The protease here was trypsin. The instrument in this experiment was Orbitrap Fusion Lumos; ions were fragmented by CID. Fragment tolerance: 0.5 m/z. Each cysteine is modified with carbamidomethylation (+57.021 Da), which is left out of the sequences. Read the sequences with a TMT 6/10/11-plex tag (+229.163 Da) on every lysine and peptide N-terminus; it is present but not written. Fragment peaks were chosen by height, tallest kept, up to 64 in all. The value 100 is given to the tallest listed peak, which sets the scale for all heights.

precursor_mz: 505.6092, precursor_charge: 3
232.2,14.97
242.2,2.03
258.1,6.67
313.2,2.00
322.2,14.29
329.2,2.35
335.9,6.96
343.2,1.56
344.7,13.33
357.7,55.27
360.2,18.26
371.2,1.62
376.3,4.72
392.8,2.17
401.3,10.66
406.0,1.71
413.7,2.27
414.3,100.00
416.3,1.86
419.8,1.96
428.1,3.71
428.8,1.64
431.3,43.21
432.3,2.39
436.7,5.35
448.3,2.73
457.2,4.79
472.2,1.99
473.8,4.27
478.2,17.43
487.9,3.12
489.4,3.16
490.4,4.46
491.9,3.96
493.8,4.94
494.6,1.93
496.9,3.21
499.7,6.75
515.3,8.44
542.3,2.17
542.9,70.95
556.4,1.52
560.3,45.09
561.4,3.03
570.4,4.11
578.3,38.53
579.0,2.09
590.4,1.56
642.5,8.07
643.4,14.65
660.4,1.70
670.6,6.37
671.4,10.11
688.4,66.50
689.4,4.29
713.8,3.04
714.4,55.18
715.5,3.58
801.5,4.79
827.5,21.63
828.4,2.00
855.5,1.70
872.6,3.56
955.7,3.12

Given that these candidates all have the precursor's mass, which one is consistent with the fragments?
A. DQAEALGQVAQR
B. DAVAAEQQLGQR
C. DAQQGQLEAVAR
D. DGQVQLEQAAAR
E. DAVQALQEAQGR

Option: E; peptide: DAVQALQEAQGR. b and y ion matches: 2 for A, 5 for B, 2 for C, 1 for D and 16 for E.

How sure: 99%
Annotation: 414.3: b6++; 542.9: b8++; 688.4: y6; 714.4: b5; 560.3: y5; 431.3: y4; 578.3: b9++; 827.5: b6; 360.2: y3; 478.2: b7++; 232.2: y2; 643.4: b4; 322.2: b4++; 344.7: y6++; 401.3: y7++; 515.3: b3; 642.5: b10++; 436.7: y8++; 801.5: y7; 689.4: y6 M+1; 715.5: b5 M+1; 872.6: y8; 955.7: b7; 561.4: y5 M+1; 432.3: y4 M+1; 542.3: y5-H2O; 828.4: b6 M+1; 416.3: b2